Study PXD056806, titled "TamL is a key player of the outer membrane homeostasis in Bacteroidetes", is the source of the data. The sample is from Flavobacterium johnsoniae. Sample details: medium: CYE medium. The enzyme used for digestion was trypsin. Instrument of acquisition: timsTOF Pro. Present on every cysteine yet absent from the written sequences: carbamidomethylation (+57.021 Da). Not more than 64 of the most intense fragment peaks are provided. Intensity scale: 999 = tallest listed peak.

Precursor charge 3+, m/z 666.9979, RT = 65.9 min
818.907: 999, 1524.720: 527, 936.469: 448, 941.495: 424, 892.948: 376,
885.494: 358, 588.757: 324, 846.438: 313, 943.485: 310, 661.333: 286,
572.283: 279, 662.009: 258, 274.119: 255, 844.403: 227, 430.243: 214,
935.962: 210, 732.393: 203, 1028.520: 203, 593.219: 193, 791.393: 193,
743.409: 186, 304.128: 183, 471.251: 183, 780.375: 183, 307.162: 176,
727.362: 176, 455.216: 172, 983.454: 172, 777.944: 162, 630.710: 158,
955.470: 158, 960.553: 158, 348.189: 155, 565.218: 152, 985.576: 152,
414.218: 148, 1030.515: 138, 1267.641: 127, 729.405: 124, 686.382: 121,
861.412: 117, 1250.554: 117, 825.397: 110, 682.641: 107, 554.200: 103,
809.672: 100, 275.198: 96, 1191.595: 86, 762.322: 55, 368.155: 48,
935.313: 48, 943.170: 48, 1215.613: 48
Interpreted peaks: 729.405 = y6 | 941.495 = y8 | 471.251 = y8(2+) | 1028.520 = y9 | 1191.595 = y10 | 818.907 = y15(2+) | 935.962 = y17(2+) | 661.333 = b8 | 414.218 = y7-NH3(2+) | 348.189 = int. SFI | 455.216 = int. PEDL | 936.469 = y17(2+)+i
Call: GASFIAGGFYSPDPEDLKK (strong)
Modified residues: none
Molecular formula: C92H135N21O29
Matched intensity: 32%
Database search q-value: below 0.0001
From protein: TIGR02453 family protein (Fjoh_0215, A5FNG1)
Residues: 106-124
Precursor neutral mass: 1997.972 Da